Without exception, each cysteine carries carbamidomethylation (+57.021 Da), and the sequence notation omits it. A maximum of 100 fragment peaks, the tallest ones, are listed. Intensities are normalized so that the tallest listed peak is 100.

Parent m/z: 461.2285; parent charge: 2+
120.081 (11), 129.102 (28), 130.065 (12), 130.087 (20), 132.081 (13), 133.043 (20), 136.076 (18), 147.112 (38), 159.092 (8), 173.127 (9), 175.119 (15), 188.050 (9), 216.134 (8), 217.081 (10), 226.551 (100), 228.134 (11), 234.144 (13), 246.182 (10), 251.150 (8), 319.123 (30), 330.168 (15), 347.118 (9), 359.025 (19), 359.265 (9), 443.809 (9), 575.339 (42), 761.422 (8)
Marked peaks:
575.339,y5
147.112,y1
319.123,a2
129.102,y1-18
133.043,a1
130.087,y1-17
330.168,internal-SEL
246.182,y2
359.265,y3
347.118,b2
761.422,y6
159.092,W immonium
Likeliest peptide: CWSELVK - very strong, 99%
Modified residues: only the fixed ones
Calculated monoisotopic mass: 920.4426 Da
Matched intensity: 47%
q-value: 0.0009
Source protein: Arp2/3 complex 34 kDa subunit (FOMPIDRAFT_162548, S8DLP8)
Residues: 58-64
Residues whose order the peaks leave open: S3-E4

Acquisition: Taxonomy: Fomitopsis pinicola. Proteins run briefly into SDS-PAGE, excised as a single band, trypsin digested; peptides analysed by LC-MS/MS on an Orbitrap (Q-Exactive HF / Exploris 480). Proteins were proteolysed with trypsin. Data acquired on Orbitrap Exploris 480.